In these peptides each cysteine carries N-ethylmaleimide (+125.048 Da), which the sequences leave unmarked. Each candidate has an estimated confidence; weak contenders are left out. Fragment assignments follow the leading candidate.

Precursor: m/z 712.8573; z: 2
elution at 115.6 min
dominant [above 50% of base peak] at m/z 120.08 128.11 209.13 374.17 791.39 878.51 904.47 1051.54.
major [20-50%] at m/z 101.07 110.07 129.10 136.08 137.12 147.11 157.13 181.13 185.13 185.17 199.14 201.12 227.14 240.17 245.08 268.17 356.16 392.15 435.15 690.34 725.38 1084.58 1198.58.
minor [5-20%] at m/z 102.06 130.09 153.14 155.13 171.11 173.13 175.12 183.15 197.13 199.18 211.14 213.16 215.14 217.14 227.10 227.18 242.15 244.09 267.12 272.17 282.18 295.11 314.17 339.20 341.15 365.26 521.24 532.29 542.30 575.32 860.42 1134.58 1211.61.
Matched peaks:
y1 +K: 147.11
y5: 575.32
y6 +D: 690.34
y7 +T: 791.39
y8 +L: 904.47
y9 +F: 1051.54
y10 +M[Oxidation]: 1198.58
b2 +[Acetyl]-LA: 227.14
b3 +M[Oxidation]: 374.17
b4 +F: 521.24
y1-H2O: 129.10
y1-NH3: 130.09
y10-CH4SO: 1134.58
b2-H2O: 209.13
b3-H2O: 356.16
a1: 128.11
a2: 199.14
internal LT-H2O: 197.13
internal LT: 215.14
internal M[Oxidation]F-CO: 267.12
internal M[Oxidation]F: 295.11
imm F: 120.08
Candidate: [Acetyl]-LAM[Oxidation]FLTDSNNIK [0.75]
Observed mass: 1423.700 Da

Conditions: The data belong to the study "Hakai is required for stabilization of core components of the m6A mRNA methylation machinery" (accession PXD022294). The biological material was derived from Drosophila melanogaster. Sample conditions: strain: S2R+; material: cells; silac mix: Hakai knockdown (heavy) vs lacZ control knockdown (light), forward. Protease used: trypsin. Instrument: Q Exactive Plus; fragmentation: HCD.